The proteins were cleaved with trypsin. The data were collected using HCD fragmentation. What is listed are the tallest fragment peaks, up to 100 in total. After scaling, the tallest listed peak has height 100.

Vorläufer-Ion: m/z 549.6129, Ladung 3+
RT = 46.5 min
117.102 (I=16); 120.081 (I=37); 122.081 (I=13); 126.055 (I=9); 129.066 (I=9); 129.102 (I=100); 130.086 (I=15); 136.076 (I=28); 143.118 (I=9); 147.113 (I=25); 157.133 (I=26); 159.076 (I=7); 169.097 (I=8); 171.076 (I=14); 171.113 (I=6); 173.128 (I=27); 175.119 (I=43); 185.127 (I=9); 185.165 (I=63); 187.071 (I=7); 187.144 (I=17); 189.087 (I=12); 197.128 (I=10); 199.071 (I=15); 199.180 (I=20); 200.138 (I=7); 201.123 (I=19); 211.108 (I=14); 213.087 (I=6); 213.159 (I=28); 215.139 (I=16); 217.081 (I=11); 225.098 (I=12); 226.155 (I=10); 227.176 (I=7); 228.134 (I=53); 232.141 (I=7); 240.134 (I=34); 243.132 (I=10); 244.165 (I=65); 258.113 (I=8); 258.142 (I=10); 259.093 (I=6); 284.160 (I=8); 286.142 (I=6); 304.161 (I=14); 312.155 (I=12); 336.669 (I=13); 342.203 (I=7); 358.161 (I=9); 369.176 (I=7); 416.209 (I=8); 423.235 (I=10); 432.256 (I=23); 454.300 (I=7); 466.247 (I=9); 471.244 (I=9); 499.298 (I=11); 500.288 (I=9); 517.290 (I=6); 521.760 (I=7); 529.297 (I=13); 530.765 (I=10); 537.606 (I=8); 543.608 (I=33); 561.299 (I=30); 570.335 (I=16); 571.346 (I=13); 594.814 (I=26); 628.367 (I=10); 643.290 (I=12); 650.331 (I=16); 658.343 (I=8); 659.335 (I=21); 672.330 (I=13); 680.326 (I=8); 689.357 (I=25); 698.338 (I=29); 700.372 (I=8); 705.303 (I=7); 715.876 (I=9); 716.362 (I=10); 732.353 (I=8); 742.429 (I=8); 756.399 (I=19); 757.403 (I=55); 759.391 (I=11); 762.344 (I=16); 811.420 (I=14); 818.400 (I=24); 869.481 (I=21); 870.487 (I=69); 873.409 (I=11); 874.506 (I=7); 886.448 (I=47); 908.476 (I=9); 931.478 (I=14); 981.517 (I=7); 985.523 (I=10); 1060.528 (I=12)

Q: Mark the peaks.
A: 175.119 [y1], 189.087 [a2], 199.071 [b2-H2O], 217.081 [b2], 304.161 [y2], 312.155 [b3-H2O], 336.669 [y5-NH3++], 432.256 [y3], 466.247 [y7++], 521.760 [y8-H2O++], 530.765 [y8++], 543.608 [precursor-H2O+++], 561.299 [y4], 594.814 [y9++], 650.331 [y10-H2O++], 659.335 [y10++], 672.330 [b11++], 689.357 [y5], 698.338 [b6-H2O], 715.876 [y11++], 759.391 [y12++], 811.420 [b7-H2O], 818.400 [y6], 931.478 [y7], 1060.528 [y8]

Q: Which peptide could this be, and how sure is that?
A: ESIEKEIEQEKER (0.99)

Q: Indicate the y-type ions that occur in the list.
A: y1, y2, y3, y4, y5, y6, y7, y8, y9, y10, y11 and y12.